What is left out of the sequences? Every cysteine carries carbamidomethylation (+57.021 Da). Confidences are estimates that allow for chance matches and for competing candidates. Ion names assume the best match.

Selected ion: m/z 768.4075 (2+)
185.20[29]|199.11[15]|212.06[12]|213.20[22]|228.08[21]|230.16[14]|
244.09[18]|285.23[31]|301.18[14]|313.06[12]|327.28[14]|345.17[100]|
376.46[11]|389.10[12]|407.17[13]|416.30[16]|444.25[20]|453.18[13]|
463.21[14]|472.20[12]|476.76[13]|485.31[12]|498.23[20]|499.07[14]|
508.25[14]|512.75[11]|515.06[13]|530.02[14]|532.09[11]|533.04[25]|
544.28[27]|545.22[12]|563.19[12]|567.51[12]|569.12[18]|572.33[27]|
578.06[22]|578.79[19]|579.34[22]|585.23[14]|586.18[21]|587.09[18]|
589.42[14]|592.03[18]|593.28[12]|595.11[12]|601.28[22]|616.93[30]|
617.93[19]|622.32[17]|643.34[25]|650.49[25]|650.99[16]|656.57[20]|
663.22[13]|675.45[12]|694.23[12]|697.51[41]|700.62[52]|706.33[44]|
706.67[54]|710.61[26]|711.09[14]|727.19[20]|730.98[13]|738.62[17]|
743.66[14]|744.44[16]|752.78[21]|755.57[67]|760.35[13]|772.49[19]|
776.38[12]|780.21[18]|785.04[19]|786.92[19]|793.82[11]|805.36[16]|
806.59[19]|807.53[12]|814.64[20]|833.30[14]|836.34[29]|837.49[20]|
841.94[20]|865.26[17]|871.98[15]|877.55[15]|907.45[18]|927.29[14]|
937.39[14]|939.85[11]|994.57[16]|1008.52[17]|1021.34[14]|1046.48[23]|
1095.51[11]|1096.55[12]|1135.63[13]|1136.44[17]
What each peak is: 345.17 is y3, 444.25 is y4, 572.33 is y6, 836.34 is y8, 907.45 is y9, 994.57 is y10, 1095.51 is y11, 213.20 is b2, 327.28 is b3, 700.62 is b7, 1021.34 is b10, 185.20 is a2, 601.28 is a6, 837.49 is y8 13C
Plausible peptides: {"VLNNTSAYTGAVPTK": "99%"}
Molecular formula: C67H110N18O23; Monoisotopic mass: 1534.7991 Da; Mass error: +0.9 ppm; Cleavages seen: 10 of 14; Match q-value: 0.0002; Protein: UvrABC system protein A (uvrA, Q10W65); Location: 250-264; Organism: Trichodesmium erythraeum; Residues the ladder does not order: V1-L2, Y8-T9, P13-K15

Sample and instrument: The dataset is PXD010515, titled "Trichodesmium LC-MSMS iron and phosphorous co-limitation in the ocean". The sample is from Trichodesmium erythraeum IMS101. Sample conditions: strain: IMS101. Digestion protease: trypsin. What were the spectra measured on? Orbitrap Fusion. Fragment masses are of low resolution, good to about 0.5 m/z.